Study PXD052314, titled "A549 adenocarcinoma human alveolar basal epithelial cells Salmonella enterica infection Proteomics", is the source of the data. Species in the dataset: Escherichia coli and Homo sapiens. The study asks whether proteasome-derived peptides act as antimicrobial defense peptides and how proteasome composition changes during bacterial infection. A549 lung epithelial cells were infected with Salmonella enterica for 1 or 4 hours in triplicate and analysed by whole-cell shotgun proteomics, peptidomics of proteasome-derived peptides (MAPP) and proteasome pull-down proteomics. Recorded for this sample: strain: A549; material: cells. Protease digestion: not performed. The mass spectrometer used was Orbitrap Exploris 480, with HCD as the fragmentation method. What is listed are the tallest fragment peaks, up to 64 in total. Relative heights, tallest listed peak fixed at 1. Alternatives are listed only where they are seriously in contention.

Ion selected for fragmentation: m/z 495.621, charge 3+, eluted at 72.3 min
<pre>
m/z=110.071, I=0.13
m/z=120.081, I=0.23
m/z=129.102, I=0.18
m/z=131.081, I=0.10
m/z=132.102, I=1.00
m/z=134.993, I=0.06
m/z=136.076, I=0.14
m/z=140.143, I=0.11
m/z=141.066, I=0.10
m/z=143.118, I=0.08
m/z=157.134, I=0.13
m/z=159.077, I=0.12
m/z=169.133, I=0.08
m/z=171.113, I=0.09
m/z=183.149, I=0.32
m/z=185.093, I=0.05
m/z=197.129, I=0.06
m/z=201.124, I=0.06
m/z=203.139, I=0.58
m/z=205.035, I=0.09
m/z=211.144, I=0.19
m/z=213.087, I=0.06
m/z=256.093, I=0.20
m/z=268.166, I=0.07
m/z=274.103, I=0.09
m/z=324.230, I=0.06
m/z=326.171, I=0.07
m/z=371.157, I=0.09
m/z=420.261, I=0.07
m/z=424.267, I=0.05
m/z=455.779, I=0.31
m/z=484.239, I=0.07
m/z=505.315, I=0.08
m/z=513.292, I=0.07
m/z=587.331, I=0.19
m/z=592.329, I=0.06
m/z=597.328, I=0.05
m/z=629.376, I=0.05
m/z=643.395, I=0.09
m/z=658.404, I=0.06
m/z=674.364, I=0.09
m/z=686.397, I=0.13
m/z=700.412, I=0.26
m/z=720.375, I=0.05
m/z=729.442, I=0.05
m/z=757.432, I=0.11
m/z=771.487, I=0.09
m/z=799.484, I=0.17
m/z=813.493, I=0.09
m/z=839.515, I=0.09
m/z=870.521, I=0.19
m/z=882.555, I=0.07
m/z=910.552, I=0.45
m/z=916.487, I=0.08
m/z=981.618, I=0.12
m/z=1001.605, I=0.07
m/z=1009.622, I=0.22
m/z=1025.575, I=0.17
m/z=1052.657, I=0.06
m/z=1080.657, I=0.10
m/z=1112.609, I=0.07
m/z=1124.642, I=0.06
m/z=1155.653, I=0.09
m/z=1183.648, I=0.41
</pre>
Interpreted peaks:
| m/z | ion |
|---|---|
| 132.102 | y1 |
| 203.139 | y2 |
| 1001.605 | y9 |
| 159.077 | b2 |
| 274.103 | b3 |
| 371.157 | b4 |
| 484.239 | b5 |
| 597.328 | b6 |
| 916.487 | b8 |
| 1112.609 | b10 |
| 1183.648 | b11 |
| 592.329 | b11²⁺ |
| 141.066 | b2-H2O |
| 256.093 | b3-H2O |
| 131.081 | a2 |
| 1155.653 | a11 |
| 268.166 | internal PVA |
| 324.230 | internal PIL |
| 326.171 | internal DPI |
| 424.267 | internal RPVA |
| 643.395 | internal PILYR |
| 136.076 | Imm-Y |
Proposed sequence: ASDPILYRPVAVAL - firm
Formula: C69H113N17O19 | Explained intensity: 41% | Bonds covered: 10 of 13 | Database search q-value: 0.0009 | Neutral mass: 1483.841 Da | Order not shown by the fragments: A1-S2, Y7-R8, P9-V10